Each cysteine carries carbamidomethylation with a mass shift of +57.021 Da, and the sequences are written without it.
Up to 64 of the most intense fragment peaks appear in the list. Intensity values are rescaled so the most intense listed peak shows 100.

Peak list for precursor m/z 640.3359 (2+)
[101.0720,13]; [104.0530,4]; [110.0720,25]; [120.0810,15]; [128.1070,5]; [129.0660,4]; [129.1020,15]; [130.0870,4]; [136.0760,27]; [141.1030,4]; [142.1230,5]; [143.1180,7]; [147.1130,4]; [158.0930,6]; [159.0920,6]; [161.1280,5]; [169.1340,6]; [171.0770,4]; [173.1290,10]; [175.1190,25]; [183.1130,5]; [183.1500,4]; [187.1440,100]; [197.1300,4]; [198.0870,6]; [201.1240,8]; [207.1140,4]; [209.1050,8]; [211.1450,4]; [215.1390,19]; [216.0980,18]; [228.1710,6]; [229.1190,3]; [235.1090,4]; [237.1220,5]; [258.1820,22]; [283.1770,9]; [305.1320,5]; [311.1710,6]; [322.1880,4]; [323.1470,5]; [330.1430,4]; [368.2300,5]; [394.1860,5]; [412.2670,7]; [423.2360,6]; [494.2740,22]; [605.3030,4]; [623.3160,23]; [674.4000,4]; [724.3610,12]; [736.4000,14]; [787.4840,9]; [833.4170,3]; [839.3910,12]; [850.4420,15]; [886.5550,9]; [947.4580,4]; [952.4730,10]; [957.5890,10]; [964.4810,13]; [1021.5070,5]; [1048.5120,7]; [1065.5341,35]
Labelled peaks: 175.1190 y1, 322.1880 y2, 423.2360 y3, 494.2740 y4, 623.3160 y5, 736.4000 y6, 850.4420 y7, 964.4810 y8, 1065.5341 y9, 215.1390 b2, 158.0930 y1-NH3, 605.3030 y5-H2O, 833.4170 y7-NH3, 947.4580 y8-NH3, 1048.5120 y9-NH3, 197.1300 b2-H2O, 187.1440 a2, 198.0870 internal TN-H2O, 216.0980 internal TN, 330.1430 internal TNN, 120.0810 imm. F
Leading candidate: TITNNLEATFR, 0.99
Error: +0.3 ppm; Intensity explained: 51%; Bond coverage: 9 of 10; From protein: Large ribosomal subunit protein uL1m (mrpl1, Q1K699); Protein's organism: Neurospora crassa

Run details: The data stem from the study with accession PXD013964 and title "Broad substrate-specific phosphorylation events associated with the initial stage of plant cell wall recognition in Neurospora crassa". Sampled organism(s): Neurospora crassa. The sample: strain: FGSC 2489; genotype: wild type; medium: Vogel's salts, pre-grown on 2% sucrose; treatment: D-galacturonic acid + L-rhamnose; dose: 1 mM each; time: 2 minute. Protease: trypsin. Data acquired on Q Exactive.